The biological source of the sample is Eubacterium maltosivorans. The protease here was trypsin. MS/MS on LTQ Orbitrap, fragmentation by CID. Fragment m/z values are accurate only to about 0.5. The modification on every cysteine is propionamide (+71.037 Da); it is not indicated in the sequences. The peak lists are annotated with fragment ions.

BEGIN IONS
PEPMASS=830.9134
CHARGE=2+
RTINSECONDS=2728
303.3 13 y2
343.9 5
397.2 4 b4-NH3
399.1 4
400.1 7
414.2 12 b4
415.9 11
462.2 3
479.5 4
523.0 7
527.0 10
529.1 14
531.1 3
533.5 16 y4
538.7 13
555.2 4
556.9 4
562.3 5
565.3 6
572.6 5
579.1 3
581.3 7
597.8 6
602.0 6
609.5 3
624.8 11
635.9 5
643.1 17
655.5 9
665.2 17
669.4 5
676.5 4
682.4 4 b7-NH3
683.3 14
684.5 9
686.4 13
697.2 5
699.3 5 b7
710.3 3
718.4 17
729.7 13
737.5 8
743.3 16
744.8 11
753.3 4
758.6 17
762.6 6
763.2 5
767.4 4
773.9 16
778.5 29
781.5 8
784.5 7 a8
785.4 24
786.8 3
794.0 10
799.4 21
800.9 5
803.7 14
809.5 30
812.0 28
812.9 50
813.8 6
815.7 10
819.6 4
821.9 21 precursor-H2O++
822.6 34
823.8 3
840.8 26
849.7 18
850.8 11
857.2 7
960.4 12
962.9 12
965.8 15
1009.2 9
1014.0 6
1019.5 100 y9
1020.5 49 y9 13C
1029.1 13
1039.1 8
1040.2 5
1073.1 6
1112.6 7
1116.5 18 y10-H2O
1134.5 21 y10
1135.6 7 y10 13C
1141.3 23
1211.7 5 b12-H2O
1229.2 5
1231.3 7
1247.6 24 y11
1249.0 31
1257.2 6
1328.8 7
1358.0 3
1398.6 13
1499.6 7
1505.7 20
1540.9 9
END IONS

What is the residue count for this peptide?
15 residues long.

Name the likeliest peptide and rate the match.
DAQVLDGLSNDTEKR
Conf.: 99%